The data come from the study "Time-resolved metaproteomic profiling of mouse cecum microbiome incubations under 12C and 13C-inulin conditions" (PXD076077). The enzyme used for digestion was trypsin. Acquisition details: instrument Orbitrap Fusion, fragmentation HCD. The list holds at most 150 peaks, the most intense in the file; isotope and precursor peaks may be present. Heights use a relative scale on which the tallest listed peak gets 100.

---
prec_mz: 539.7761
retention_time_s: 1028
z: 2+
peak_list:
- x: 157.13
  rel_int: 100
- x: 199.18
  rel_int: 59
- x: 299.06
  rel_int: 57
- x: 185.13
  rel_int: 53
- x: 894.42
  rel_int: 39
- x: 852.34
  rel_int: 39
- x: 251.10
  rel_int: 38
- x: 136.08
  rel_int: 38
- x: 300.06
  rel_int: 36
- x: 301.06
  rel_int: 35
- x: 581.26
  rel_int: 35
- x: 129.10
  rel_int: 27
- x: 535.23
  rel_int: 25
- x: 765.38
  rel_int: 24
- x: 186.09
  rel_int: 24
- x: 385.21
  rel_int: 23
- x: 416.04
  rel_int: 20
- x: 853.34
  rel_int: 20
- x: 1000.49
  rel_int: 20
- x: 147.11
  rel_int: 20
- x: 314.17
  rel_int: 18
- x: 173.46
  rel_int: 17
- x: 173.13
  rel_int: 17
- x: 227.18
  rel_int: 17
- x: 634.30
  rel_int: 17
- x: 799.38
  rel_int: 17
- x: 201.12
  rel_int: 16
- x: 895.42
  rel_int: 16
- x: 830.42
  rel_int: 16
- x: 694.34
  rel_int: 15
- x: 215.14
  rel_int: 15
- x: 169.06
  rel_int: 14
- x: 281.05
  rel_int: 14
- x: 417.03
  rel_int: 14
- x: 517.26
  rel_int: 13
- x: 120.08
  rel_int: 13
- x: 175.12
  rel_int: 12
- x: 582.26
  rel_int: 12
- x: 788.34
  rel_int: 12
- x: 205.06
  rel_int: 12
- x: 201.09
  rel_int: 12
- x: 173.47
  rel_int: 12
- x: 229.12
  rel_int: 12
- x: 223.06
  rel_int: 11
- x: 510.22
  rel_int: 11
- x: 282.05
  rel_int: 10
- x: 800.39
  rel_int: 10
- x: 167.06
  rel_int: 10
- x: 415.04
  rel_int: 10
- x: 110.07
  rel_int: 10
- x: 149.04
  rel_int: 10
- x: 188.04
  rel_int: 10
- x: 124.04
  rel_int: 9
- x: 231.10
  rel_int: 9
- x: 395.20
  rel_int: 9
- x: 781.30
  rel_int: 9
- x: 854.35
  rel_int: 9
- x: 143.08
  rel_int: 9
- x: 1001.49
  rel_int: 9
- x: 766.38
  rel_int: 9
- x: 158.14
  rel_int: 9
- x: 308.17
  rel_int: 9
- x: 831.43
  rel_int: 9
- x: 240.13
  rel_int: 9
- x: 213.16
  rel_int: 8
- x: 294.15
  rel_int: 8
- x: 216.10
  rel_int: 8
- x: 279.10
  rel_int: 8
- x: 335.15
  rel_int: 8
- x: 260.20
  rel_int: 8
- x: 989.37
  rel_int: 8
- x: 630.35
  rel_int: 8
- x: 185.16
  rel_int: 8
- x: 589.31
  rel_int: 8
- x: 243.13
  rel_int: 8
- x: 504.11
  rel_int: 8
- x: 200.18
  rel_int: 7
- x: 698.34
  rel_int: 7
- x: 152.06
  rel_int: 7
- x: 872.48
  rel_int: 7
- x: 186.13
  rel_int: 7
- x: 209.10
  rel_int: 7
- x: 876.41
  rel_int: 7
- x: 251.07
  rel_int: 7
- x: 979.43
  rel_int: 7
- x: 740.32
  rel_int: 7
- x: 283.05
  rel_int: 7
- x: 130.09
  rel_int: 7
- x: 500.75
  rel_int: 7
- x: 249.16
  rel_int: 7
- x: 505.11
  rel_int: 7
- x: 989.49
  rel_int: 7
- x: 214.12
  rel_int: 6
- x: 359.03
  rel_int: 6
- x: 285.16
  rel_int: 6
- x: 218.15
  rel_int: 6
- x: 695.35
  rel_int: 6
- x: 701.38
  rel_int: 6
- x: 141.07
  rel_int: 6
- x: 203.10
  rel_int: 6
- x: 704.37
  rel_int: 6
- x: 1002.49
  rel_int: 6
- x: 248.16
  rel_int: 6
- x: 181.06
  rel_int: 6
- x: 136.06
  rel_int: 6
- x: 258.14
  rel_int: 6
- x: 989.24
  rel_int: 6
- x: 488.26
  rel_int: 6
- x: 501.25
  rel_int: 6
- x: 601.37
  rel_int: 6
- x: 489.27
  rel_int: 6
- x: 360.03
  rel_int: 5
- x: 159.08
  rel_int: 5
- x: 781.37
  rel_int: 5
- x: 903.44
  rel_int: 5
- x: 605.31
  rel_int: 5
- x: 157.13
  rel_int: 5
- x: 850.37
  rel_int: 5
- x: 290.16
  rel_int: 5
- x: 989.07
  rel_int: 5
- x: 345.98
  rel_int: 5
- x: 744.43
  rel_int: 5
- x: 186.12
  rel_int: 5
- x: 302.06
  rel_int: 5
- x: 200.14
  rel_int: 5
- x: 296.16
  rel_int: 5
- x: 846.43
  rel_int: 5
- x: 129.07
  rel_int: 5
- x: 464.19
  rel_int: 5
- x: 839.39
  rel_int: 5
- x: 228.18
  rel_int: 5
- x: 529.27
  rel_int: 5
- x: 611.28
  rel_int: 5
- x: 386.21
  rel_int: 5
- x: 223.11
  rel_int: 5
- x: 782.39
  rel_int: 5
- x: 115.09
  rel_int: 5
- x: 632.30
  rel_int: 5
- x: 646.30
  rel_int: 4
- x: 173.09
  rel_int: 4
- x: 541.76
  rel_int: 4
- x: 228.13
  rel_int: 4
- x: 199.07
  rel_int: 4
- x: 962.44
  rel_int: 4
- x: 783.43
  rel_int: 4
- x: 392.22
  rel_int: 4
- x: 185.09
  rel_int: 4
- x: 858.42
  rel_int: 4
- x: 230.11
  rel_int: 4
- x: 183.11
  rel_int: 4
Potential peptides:
  AIEAIADTM[+15.9949]K (prob. 0.99)
Modified residues: oxidation on M9
Intensity explained: 29%
Cleavages seen: 8 of 9
Observed mass: 1077.538 Da
What each peak is: 129.10 -> y(1)-H2O; 130.09 -> y(1)-NH3; 147.11 -> y(1); 157.13 -> a(2); 158.14 -> a(2) 13C; 185.13 -> b(2); 294.15 -> y(2); 296.16 -> b(3)-H2O; 314.17 -> b(3); 385.21 -> b(4); 386.21 -> b(4) 13C; 395.20 -> y(3); 510.22 -> y(4); 517.26 -> y(5)-CH4SO; 581.26 -> y(5); 582.26 -> y(5) 13C; 630.35 -> y(6)-CH4SO; 694.34 -> y(6); 695.35 -> y(6) 13C; 701.38 -> y(7)-CH4SO; 765.38 -> y(7); 766.38 -> y(7) 13C; 830.42 -> y(8)-CH4SO; 831.43 -> y(8)-CH4SO 13C; 876.41 -> y(8)-H2O; 894.42 -> y(8); 895.42 -> y(8) 13C; 989.49 -> y(9)-H2O